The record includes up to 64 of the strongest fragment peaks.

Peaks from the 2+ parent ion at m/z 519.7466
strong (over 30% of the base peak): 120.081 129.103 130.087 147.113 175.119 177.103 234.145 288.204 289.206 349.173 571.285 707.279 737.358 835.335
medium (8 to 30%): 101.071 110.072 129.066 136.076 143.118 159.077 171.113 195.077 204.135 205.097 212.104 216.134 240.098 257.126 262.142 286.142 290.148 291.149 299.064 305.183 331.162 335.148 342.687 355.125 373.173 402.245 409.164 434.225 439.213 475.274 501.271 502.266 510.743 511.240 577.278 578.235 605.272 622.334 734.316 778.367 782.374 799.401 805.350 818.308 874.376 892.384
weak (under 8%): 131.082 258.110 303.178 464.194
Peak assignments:
Q immonium 101.07
H immonium 110.07
y(1)-H2O 129.10
y(1)-NH3 130.09
y(1) 147.11
a(2) 212.10
y(2)-H2O 216.13
y(2) 234.15
b(2) 240.10
y(5)^2 286.14
y(3) 305.18
y(6)^2 342.69
b(3) 355.13
y(4) 434.23
precursor-H2O^2 510.74
precursor-H2O^2+i 511.24
y(5) 571.29
a(5) 577.28
b(5) 605.27
b(6) 734.32
y(7)-NH3 782.37
y(7) 799.40
b(7) 805.35
b(8)-H2O 874.38
b(8) 892.38
Proposed peptide: [Gln->pyro-Glu]-QQDLHEASK
Probability: 99%
Modified residues: cyclisation to pyroglutamate on the N-terminus | Formula: C43H67N13O17 | Monoisotopic mass: 1037.4778 Da | Backbone bonds with an ion: 7 of 8 | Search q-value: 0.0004 | Neutral mass: 1037.479 Da

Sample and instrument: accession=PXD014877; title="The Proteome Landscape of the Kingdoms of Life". Experimental condition: organism: Gallus gallus; fraction: high-pH fraction 7. The proteins had been digested by trypsin. Precursors were fragmented using HCD; instrument: Q Exactive.